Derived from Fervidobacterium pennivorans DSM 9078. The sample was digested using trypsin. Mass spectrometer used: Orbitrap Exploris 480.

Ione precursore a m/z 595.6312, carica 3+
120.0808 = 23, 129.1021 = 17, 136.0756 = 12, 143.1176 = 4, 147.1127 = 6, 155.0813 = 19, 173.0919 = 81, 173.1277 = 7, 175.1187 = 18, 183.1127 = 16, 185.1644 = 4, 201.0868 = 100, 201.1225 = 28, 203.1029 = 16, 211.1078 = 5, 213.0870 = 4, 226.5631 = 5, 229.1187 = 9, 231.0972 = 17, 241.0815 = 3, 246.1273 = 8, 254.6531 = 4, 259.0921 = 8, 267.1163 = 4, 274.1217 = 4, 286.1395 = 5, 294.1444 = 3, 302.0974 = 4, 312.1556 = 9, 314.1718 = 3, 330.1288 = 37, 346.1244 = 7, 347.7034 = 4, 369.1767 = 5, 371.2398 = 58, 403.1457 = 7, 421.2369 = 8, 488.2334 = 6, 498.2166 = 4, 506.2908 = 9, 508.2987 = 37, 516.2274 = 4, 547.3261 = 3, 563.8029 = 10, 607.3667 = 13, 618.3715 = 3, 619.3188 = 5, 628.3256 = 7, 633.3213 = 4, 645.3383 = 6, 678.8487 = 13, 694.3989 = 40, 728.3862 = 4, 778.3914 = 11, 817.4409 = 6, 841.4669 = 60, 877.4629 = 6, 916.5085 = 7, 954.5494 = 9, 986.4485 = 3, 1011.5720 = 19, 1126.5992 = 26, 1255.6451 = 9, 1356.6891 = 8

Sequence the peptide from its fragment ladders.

Neutral precursor mass: 1783.872 Da, from m/z 595.6312 at charge 3+.

Take water plus a proton (19.018) as the start and read the y series from the C-terminus:
y1 175.1187: +156.1009 = R
y3 371.2398: +196.1211 = a gap that may be P + V (this step gives no order)
y4 508.2987: +137.0589 = H
y5 607.3667: +99.0680 = V
y6 694.3989: +87.0322 = S
y7 841.4669: +147.0680 = F
y8 954.5494: +113.0825 = L/I
y9 1011.5720: +57.0226 = G
y10 1126.5992: +115.0272 = D
y11 1255.6451: +129.0459 = E
y12 1356.6891: +101.0440 = T
Between the last y ion and the whole peptide (MH+): 428.19 = a stretch that the mass alone does not identify

Here is the b series, read from the N-terminus and starting from a proton (1.007):
b2 201.0868: +200.0795 = a gap that may be A + E (this step gives no order)
b3 330.1288: +129.0420 = E

Given the precursor mass, the b ion at 330.1288 and the y ion at 1356.6891 break bonds that are 99.07 apart: V

Combined: [200.0795]EVTEDGLFSVH[196.1211]R. These steps give only the mass of each gap. Any L could be I.

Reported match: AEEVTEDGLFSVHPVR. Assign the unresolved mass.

200.0795: AE, 200.080 by calculation
196.1211: PV, 196.121 by calculation
The peptide's calculated mass is 1783.874 Da.

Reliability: 99%
Fragment annotation: b2 = 201.09 | a2 = 173.09 | y7 = 841.47 | y3 = 371.24 | y6 = 694.40 | y4 = 508.30 | b3 = 330.13 | int. VT = 201.12 | y10 = 1126.60 | immonium F = 120.08 | y9 = 1011.57 | y1 = 175.12 | int. TE = 231.10 | int. TE-28 = 203.10 | int. VT-18 = 183.11 | y12^2 = 678.85 | y5 = 607.37 | y10^2 = 563.80 | y11 = 1255.65 | y9^2 = 506.29 | y8 = 954.55 | int. EV = 229.12 | y7^2 = 421.24 | y12 = 1356.69 | int. EE = 259.09 | int. TED = 346.12 | int. TEDG = 403.15 | y11^2 = 628.33 | int. VT-28 = 173.13 | int. DGL = 286.14 | y11-18^2 = 619.32 | int. EV-18 = 211.11 | int. EDG = 302.10 | y6^2 = 347.70 | y13^2 = 728.39 | y4^2 = 254.65 | int. TE-18 = 213.09 | int. EE-18 = 241.08
Likely co-fragmented peptide: EALVC(cam)AGPFVK (2+, m/z 595.82): y1 = 147.11 | b3 = 314.17 | y5 = 547.33 | y7 = 778.39 | y8 = 877.46